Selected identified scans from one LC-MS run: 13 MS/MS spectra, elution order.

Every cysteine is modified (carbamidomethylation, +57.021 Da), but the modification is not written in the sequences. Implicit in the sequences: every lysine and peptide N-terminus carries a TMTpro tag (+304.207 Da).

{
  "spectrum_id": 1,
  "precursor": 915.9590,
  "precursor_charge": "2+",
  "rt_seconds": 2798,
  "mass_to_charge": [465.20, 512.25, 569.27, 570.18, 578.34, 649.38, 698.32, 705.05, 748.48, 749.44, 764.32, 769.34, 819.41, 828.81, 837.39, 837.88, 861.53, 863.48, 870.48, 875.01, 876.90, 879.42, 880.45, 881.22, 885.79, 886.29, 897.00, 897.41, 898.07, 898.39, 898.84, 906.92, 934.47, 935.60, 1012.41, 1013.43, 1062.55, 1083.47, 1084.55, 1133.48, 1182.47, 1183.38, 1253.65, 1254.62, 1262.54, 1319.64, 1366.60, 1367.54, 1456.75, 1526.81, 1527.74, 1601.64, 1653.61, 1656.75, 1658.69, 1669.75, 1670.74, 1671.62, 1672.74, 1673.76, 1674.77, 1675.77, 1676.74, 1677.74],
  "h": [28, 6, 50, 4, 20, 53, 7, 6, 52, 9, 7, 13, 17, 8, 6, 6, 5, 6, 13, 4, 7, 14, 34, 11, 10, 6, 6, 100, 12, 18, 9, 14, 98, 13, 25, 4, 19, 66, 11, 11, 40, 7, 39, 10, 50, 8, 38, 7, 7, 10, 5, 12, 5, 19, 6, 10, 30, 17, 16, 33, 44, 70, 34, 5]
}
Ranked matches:
- CLAVADQAEGHAER | confident, 99%
Molecular formula: C69[13C]7H124N22[15N]2O26S
Precursor error: +1.1 ppm
Share of listed intensity explained: 66%
Cleavages seen: 13 of 13
Residues whose order the peaks leave open: none
Interpreted peaks: [(465.20, "b1"), (512.25, "y4"), (569.27, "y5"), (570.18, "y5 M+1"), (578.34, "b2"), (649.38, "b3"), (698.32, "y6"), (748.48, "b4"), (749.44, "b4 M+1"), (764.32, "b12++"), (769.34, "y7"), (819.41, "b5"), (879.42, "y8-H2O"), (897.41, "y8"), (906.92, "precursor-H2O++"), (934.47, "b6"), (935.60, "b6 M+1"), (1012.41, "y9"), (1013.43, "y9 M+1"), (1062.55, "b7"), (1083.47, "y10"), (1084.55, "y10 M+1"), (1133.48, "b8"), (1182.47, "y11"), (1183.38, "y11 M+1"), (1253.65, "y12"), (1254.62, "y12 M+1"), (1262.54, "b9"), (1319.64, "b10"), (1366.60, "y13"), (1367.54, "y13 M+1"), (1456.75, "b11"), (1527.74, "b12"), (1656.75, "b13")]

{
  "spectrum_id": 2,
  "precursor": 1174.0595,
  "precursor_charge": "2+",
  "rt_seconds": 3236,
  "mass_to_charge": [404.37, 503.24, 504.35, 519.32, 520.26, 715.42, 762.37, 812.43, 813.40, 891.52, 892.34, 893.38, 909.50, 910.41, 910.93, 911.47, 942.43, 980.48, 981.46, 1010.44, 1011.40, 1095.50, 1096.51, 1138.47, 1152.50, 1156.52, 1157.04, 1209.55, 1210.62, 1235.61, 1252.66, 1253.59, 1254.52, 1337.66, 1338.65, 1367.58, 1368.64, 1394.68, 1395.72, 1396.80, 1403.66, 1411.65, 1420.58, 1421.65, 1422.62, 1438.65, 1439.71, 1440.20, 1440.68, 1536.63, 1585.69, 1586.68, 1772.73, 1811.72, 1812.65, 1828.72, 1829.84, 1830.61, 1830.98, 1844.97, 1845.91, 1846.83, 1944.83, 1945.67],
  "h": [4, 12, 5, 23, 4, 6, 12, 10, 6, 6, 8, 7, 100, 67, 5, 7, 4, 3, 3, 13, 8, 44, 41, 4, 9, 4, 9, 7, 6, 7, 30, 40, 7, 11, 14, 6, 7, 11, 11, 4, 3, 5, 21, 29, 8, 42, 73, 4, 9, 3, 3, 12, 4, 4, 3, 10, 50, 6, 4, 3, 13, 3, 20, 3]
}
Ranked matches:
- VDGGEFADNQTPPPDEQAR | confident, 99%
Molecular formula: C93[13C]7H152N26[15N]2O37
Precursor error: -0.2 ppm
Share of listed intensity explained: 48%
Cleavages seen: 11 of 18
Residues whose order the peaks leave open: G3-E5, T11-P12, P14-D15, E16-R19
Interpreted peaks: [(404.37, "b1"), (503.24, "y4"), (504.35, "y4 M+1"), (519.32, "b2"), (520.26, "b2 M+1"), (715.42, "y6"), (762.37, "b5"), (812.43, "y7"), (813.40, "y7 M+1"), (892.34, "y8-NH3 or b6-NH3"), (909.50, "b6 or y8"), (980.48, "b7"), (1010.44, "y9"), (1011.40, "y9 M+1"), (1095.50, "b8"), (1138.47, "y10"), (1209.55, "b9"), (1210.62, "b9 M+1"), (1235.61, "y11-NH3"), (1252.66, "y11"), (1337.66, "b10"), (1367.58, "y12"), (1420.58, "b11-H2O or y13-H2O"), (1421.65, "b11-NH3 or y13-NH3"), (1438.65, "y13"), (1585.69, "y14"), (1811.72, "y17-NH3"), (1812.65, "y17-NH3 M+1"), (1828.72, "y17"), (1844.97, "b15")]

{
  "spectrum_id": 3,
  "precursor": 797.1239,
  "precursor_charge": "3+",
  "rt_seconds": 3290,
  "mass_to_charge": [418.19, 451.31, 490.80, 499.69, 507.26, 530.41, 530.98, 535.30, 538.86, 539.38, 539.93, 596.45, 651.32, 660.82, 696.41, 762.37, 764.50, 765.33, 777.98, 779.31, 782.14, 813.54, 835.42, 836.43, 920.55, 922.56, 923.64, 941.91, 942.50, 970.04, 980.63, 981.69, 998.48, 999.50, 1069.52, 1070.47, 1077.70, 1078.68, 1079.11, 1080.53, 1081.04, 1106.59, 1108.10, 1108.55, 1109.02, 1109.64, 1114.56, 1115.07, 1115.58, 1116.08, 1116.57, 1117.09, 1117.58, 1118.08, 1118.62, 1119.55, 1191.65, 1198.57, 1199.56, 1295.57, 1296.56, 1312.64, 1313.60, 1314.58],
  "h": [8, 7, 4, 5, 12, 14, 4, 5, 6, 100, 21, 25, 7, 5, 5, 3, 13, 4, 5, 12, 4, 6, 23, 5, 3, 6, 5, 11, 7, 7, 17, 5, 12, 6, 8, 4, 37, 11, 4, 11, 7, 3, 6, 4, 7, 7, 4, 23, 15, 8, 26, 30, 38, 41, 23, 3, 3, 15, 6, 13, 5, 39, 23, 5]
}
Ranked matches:
- SDGSIAYAENPPKK | confident, 99%
Molecular formula: C88[13C]21H176N20[15N]6O32
Precursor error: +1.2 ppm
Share of listed intensity explained: 52%
Cleavages seen: 10 of 13
Residues whose order the peaks leave open: S1-D2, G3-S4, P12-K13
Interpreted peaks: [(451.31, "y1"), (507.26, "b2"), (535.30, "b8++"), (539.38, "y4++"), (596.45, "y5++"), (651.32, "b4"), (764.50, "b5"), (765.33, "b5 M+1"), (777.98, "y8++"), (813.54, "y9++"), (835.42, "b6"), (836.43, "b6 M+1"), (941.91, "y12++"), (970.04, "b13++"), (980.63, "y3"), (981.69, "y3 M+1"), (998.48, "b7"), (1069.52, "b8"), (1070.47, "b8 M+1"), (1077.70, "y4"), (1078.68, "y4 M+1"), (1198.57, "b9"), (1199.56, "b9 M+1"), (1295.57, "b10-NH3"), (1296.56, "b10-NH3 M+1"), (1312.64, "b10"), (1313.60, "b10 M+1")]

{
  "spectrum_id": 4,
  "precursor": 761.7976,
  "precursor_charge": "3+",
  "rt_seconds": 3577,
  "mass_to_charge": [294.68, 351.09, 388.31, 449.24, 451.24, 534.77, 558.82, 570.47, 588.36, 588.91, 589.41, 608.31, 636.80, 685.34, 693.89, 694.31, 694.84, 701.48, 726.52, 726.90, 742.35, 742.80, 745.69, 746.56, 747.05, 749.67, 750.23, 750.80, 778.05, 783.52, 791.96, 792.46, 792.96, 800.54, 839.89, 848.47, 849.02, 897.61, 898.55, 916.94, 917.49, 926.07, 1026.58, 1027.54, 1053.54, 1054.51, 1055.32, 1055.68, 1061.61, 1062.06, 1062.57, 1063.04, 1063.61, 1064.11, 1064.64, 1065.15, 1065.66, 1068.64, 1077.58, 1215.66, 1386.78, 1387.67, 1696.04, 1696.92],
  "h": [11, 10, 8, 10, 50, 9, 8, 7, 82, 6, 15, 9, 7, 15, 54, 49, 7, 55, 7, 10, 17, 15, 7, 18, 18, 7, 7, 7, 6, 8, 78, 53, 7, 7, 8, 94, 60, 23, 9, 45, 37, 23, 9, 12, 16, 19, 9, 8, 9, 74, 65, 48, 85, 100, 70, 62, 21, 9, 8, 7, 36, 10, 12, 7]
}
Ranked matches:
- GTSRPITVVGNPVLHK | confident, 99%
Molecular formula: C90[13C]14H177N25[15N]4O27
Precursor error: -0.4 ppm
Share of listed intensity explained: 39%
Cleavages seen: 8 of 15
Residues whose order the peaks leave open: G1-V8
Interpreted peaks: [(294.68, "y2++"), (449.24, "y5++"), (451.24, "y1"), (534.77, "y7++"), (558.82, "b8++"), (570.47, "y2-H2O"), (588.36, "y2"), (608.31, "b9++"), (636.80, "b10++"), (685.34, "b11-NH3++ or b11-H2O++"), (693.89, "b11++"), (701.48, "y3"), (742.35, "b12++"), (791.96, "b13++"), (800.54, "y4"), (848.47, "b14++"), (897.61, "y5"), (916.94, "b15++"), (1068.64, "y7"), (1215.66, "b9"), (1386.78, "b11"), (1387.67, "b11 M+1"), (1696.04, "b14"), (1696.92, "b14 M+1")]

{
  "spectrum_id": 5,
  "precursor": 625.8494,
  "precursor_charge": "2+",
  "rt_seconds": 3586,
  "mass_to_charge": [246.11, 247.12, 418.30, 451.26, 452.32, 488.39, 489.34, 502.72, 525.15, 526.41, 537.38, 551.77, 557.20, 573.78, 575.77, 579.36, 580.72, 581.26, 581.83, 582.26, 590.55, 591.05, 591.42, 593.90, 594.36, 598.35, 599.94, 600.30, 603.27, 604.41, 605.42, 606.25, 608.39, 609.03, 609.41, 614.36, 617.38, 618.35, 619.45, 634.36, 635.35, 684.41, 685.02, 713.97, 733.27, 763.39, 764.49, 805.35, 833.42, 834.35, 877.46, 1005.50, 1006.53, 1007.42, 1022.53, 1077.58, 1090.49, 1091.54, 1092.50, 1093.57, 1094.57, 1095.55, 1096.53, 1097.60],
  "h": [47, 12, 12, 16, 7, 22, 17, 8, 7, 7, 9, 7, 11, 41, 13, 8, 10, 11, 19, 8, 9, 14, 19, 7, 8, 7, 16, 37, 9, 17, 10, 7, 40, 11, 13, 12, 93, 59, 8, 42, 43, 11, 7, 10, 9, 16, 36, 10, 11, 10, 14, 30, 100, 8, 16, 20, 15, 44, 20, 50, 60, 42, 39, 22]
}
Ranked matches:
- LTDELEAR | fairly confident, 95%
Molecular formula: C47[13C]7H92N12[15N]2O19
Precursor error: +0.3 ppm
Share of listed intensity explained: 13%
Cleavages seen: 4 of 7
Residues whose order the peaks leave open: T2-D3, L5-E6, A7-R8
Interpreted peaks: [(246.11, "y2"), (418.30, "b1"), (488.39, "y4"), (634.36, "b3"), (763.39, "b4"), (833.42, "y7"), (1005.50, "b6")]

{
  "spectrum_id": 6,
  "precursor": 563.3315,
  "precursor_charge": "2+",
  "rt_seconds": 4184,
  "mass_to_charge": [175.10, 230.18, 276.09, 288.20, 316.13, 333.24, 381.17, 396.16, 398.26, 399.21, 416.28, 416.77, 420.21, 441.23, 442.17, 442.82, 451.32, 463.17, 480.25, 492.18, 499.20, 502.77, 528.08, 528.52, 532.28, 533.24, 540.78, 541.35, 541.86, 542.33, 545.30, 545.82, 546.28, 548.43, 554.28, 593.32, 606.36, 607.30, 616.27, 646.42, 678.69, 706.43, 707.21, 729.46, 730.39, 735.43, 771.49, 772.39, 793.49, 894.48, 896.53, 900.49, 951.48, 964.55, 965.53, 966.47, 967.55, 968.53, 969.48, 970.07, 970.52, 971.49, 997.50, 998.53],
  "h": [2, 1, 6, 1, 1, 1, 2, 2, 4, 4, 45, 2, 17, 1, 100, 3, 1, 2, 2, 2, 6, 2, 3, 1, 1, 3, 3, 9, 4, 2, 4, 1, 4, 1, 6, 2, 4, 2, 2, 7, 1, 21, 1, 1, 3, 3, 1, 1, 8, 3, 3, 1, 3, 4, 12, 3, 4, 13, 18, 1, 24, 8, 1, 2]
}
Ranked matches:
- DLIFTGR | fairly confident, 90%
Molecular formula: C45[13C]7H85N11[15N]2O14
Precursor error: -2.7 ppm
Share of listed intensity explained: 16%
Cleavages seen: 6 of 6
Residues whose order the peaks leave open: none
Interpreted peaks: [(175.10, "y1"), (420.21, "b1"), (533.24, "b2"), (646.42, "b3"), (706.43, "y6"), (793.49, "b4"), (894.48, "b5"), (951.48, "b6")]

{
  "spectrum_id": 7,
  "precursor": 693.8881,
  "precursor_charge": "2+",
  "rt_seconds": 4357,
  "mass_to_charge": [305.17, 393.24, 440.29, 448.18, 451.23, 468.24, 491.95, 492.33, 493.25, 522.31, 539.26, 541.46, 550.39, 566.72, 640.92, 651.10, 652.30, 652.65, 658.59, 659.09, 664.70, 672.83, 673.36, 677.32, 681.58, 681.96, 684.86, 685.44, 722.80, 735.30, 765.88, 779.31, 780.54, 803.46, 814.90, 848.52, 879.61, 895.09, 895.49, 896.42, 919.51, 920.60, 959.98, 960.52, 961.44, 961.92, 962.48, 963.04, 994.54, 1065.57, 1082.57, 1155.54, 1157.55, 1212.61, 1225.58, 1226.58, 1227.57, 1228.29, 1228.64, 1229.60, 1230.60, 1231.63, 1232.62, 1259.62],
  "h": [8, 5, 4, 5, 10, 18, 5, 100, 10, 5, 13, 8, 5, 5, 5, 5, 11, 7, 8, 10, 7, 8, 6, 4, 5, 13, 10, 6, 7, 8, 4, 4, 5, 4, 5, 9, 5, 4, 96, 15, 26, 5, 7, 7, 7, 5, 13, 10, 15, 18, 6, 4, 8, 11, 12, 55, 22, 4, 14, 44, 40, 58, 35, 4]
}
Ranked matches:
- YAIQDVAFR | confident, 99%
Molecular formula: C58[13C]7H100N14[15N]2O17
Precursor error: -0.8 ppm
Share of listed intensity explained: 45%
Cleavages seen: 8 of 8
Residues whose order the peaks leave open: none
Interpreted peaks: [(305.17, "y2-NH3"), (393.24, "y3"), (440.29, "a1"), (451.23, "y8-H2O++"), (468.24, "b1"), (492.33, "y4"), (493.25, "y4 M+1"), (522.31, "b2-NH3"), (539.26, "b2"), (652.30, "b3"), (684.86, "precursor-H2O++"), (735.30, "y6"), (780.54, "b4"), (848.52, "y7"), (895.49, "b5"), (896.42, "b5 M+1"), (919.51, "y8"), (920.60, "y8 M+1"), (994.54, "b6"), (1065.57, "b7"), (1212.61, "b8")]

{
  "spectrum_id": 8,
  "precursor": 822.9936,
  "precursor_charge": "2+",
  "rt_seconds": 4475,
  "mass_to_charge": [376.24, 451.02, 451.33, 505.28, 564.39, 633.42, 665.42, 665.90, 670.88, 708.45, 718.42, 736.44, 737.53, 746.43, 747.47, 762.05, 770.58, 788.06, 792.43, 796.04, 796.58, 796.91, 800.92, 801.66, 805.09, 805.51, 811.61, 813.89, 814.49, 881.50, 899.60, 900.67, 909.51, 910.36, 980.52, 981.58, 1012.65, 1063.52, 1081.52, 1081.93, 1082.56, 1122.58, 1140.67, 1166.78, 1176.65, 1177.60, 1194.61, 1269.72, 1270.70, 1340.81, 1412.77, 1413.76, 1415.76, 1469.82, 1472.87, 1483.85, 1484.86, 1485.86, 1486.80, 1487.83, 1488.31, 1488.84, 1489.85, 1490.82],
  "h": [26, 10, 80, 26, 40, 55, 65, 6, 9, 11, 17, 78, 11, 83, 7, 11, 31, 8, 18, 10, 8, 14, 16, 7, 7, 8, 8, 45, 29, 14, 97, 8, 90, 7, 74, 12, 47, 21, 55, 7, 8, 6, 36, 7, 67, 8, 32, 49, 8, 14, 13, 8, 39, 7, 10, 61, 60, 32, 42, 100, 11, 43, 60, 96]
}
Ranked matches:
- AEQLYATLK | confident, 99%
Molecular formula: C63[13C]14H127N13[15N]4O21
Precursor error: -1.0 ppm
Share of listed intensity explained: 58%
Cleavages seen: 8 of 8
Residues whose order the peaks leave open: none
Interpreted peaks: [(376.24, "b1"), (451.33, "y1"), (505.28, "b2"), (564.39, "y2"), (633.42, "b3"), (665.42, "y3"), (718.42, "y4-H2O or a4"), (736.44, "y4"), (737.53, "y4 M+1"), (746.43, "b4"), (747.47, "b4 M+1"), (813.89, "precursor-H2O++"), (881.50, "y5-H2O or a5"), (899.60, "y5"), (900.67, "y5 M+1"), (909.51, "b5"), (910.36, "b5 M+1"), (980.52, "b6"), (981.58, "b6 M+1"), (1012.65, "y6"), (1063.52, "b7-H2O"), (1081.52, "b7"), (1122.58, "y7-H2O"), (1140.67, "y7"), (1166.78, "a8"), (1176.65, "b8-H2O"), (1194.61, "b8"), (1269.72, "y8"), (1270.70, "y8 M+1")]

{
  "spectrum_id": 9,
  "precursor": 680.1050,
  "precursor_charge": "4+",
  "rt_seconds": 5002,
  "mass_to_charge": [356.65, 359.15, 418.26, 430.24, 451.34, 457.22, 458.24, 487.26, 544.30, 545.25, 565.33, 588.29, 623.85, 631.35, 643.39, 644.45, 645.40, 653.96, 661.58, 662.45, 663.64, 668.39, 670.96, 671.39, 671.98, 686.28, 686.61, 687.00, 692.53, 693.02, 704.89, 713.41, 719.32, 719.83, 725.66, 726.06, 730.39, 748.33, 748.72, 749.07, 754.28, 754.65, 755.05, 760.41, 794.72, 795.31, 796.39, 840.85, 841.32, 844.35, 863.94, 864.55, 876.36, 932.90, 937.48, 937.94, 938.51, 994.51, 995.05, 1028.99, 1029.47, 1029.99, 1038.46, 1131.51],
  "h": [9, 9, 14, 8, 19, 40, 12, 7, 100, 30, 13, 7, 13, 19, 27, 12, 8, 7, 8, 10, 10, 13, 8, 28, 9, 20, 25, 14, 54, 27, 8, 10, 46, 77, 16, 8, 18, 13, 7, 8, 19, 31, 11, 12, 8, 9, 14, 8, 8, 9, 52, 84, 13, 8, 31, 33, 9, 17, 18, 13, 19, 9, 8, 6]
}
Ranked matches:
- QESALLNHPDFGLFNSVSPGQR | fairly confident, 90%
Molecular formula: C114[13C]7H186N32[15N]2O37
Precursor error: +0.6 ppm
Share of listed intensity explained: 36%
Cleavages seen: 7 of 21
Residues whose order the peaks leave open: Q1-E2, S3-L13, P19-R22
Interpreted peaks: [(457.22, "y4"), (458.24, "y4 M+1"), (544.30, "y5"), (545.25, "y5 M+1"), (631.35, "b3-H2O"), (643.39, "y6"), (644.45, "y6 M+1"), (719.83, "y20+++"), (730.39, "y7"), (844.35, "y8"), (863.94, "b13++"), (937.94, "b14++"), (994.51, "b15++"), (1131.51, "b18++")]

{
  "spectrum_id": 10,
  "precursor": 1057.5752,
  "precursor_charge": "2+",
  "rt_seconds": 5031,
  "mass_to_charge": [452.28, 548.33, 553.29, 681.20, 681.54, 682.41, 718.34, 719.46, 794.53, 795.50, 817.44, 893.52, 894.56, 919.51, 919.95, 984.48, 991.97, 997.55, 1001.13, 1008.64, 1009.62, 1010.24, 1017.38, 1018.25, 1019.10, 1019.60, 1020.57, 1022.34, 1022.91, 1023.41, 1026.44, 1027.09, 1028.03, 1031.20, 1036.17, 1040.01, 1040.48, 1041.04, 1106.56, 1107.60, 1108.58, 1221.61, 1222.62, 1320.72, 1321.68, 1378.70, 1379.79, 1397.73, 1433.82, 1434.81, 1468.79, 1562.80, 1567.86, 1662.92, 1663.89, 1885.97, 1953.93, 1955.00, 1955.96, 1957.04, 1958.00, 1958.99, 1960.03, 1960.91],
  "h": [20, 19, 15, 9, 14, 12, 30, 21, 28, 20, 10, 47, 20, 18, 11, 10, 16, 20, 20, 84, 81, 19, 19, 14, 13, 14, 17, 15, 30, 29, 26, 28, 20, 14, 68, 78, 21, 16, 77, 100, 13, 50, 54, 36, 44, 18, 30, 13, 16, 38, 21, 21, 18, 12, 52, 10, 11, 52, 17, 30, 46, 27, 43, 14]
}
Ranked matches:
- FTQLVDSTTVAVNASTR | confident, 99%
Molecular formula: C85[13C]7H153N23[15N]2O31
Precursor error: +0.9 ppm
Share of listed intensity explained: 32%
Cleavages seen: 10 of 16
Residues whose order the peaks leave open: A11-V12, N13-R17
Interpreted peaks: [(452.28, "b1"), (548.33, "y5"), (553.29, "b2"), (718.34, "y7"), (794.53, "b4"), (817.44, "y8"), (893.52, "b5"), (894.56, "b5 M+1"), (1008.64, "b6"), (1019.60, "y10"), (1106.56, "y11"), (1221.61, "y12"), (1320.72, "y13"), (1378.70, "b10-H2O"), (1379.79, "b10-NH3"), (1433.82, "y14"), (1662.92, "y16 or b13-H2O"), (1663.89, "b13-NH3")]

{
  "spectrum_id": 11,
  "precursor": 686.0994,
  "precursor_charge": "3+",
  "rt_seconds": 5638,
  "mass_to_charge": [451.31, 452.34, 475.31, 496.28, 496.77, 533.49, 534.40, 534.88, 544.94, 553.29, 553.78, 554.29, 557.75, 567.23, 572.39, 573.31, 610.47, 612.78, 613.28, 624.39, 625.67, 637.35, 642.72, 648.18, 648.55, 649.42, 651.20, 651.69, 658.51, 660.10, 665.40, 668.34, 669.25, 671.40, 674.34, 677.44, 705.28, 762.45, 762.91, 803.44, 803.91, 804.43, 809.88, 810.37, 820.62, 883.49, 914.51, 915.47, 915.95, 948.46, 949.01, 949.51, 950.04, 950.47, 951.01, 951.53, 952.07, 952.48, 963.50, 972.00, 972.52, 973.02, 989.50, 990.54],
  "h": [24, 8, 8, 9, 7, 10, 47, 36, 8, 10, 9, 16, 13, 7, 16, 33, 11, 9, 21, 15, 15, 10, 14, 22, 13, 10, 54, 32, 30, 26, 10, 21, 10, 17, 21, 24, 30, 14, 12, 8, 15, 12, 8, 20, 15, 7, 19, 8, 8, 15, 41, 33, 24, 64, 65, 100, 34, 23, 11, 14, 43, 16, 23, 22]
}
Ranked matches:
- LDDLIDAIKK | fairly confident, 90%
Molecular formula: C75[13C]21H165N15[15N]6O26
Precursor error: +0.1 ppm
Share of listed intensity explained: 12%
Cleavages seen: 5 of 9
Residues whose order the peaks leave open: L1-D2, L4-D6, A7-I8
Interpreted peaks: [(451.31, "y1"), (452.34, "y1 M+1"), (534.40, "y4++"), (705.28, "y7++"), (762.45, "y8++"), (803.44, "b9++"), (883.49, "y2"), (989.50, "b6")]

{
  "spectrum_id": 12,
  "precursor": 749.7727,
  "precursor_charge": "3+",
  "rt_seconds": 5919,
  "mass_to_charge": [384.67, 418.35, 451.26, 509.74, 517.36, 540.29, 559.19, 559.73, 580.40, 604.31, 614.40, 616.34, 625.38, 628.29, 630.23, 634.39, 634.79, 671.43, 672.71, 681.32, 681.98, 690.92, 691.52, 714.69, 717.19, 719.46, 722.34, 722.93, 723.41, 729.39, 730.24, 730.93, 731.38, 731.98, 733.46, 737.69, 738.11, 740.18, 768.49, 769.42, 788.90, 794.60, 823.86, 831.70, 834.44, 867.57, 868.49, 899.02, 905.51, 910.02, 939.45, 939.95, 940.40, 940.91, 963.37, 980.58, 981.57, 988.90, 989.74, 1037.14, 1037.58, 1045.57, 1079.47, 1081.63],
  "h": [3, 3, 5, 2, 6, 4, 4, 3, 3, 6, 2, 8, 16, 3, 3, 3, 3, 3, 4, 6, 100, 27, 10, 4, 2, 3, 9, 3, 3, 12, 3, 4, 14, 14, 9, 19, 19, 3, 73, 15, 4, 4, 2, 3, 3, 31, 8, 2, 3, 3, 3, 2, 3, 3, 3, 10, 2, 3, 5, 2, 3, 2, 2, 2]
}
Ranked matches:
- LVSFPSGSSTLVPGALAALR | confident, 99%
Molecular formula: C96[13C]7H172N24[15N]2O29
Precursor error: +0.2 ppm
Share of listed intensity explained: 61%
Cleavages seen: 10 of 19
Residues whose order the peaks leave open: F4-S9, A15-L19
Interpreted peaks: [(418.35, "b1"), (517.36, "b2"), (604.31, "b3"), (614.40, "y6"), (625.38, "b10-H2O++"), (634.39, "b10++"), (671.43, "y7"), (681.98, "b11-H2O++"), (690.92, "b11++"), (731.38, "b12-H2O++"), (733.46, "b4-H2O"), (768.49, "y8"), (769.42, "y8 M+1"), (867.57, "y9"), (868.49, "y9 M+1"), (980.58, "y10"), (981.57, "y10 M+1"), (1037.14, "b19++"), (1081.63, "y11")]

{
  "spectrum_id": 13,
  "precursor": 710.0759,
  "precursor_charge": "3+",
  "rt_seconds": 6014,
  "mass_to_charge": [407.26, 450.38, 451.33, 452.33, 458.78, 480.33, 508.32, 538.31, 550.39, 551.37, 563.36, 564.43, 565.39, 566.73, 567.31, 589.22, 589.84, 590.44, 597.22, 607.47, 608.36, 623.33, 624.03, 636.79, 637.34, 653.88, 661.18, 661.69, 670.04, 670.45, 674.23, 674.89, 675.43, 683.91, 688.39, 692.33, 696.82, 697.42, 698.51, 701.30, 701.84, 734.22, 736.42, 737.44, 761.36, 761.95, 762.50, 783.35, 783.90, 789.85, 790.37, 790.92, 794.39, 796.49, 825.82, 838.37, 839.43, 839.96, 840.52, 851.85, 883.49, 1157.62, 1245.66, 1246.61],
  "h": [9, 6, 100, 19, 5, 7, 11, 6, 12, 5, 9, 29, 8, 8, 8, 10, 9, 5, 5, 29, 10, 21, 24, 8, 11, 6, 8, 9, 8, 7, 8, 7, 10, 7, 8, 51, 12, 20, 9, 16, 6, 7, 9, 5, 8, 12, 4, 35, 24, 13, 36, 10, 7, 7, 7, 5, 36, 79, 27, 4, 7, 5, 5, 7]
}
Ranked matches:
- GQVVDLTDLFEGVK | confident, 99%
Molecular formula: C84[13C]14H160N18[15N]4O29
Precursor error: -0.7 ppm
Share of listed intensity explained: 37%
Cleavages seen: 8 of 13
Residues whose order the peaks leave open: G1-V3, D5-D8
Interpreted peaks: [(451.33, "y1"), (452.33, "y1 M+1"), (550.39, "y2"), (551.37, "y2 M+1"), (566.73, "b8++"), (589.22, "b3"), (607.47, "y3"), (608.36, "y3 M+1"), (623.33, "b9++"), (670.45, "b4-H2O"), (688.39, "b4"), (696.82, "b10++"), (736.42, "y4"), (737.44, "y4 M+1"), (761.36, "b11++ or y11-H2O++"), (790.37, "b12++"), (839.43, "b13++"), (883.49, "y5"), (1245.66, "b9")]

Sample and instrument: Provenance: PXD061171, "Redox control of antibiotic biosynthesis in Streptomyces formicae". The sample was prepared from Streptomyces formicae. Biomass from SFM agar (5 days, cellophane) lysed in SDS, chloroform/methanol precipitation, trypsin digestion in SDC, TMT16plex labelling, pooled, high-pH reversed-phase fractionation, LC-MS/MS on Orbitrap Eclipse. Sample conditions: material: whole-cell biomass; medium: SFM agar; time: 5 days growth. Proteolytic enzyme: trypsin. Fragmentation: CID; instrument: Orbitrap Eclipse. The fragment scans are low resolution (about ±0.5 m/z).